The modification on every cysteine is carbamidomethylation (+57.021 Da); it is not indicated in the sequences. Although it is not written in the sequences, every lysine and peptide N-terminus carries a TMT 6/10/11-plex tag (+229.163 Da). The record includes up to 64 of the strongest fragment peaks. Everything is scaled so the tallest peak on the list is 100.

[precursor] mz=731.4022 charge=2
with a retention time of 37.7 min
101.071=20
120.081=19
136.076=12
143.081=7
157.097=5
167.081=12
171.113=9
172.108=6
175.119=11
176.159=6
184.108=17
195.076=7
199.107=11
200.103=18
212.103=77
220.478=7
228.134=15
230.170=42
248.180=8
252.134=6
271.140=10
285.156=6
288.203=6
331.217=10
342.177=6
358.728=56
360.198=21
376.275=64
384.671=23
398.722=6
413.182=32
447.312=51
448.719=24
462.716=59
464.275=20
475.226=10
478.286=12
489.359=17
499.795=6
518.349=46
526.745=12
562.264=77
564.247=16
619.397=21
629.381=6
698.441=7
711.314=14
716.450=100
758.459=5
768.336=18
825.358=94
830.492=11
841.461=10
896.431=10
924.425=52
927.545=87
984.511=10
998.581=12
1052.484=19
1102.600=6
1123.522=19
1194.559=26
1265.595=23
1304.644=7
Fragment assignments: 175.119 is y1, 360.198 is y3, 475.226 is y4, 984.511 is y9, 331.217 is b1, 478.286 is b2, 1102.600 is b8, 101.071 is immonium Q, 120.081 is immonium F, 230.170 is tag ion
Leading candidate: TFPIIADDQGR 0.50; alternatively another sequence or form 0.50
Observed mass: 1460.790 Da

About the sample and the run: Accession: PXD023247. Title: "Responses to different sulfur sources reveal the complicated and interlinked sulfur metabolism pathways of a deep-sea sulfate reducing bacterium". Species of origin: Oceanidesulfovibrio marinus. Digestion was done with trypsin. The instrument was Q Exactive Plus, and the fragmentation method was HCD.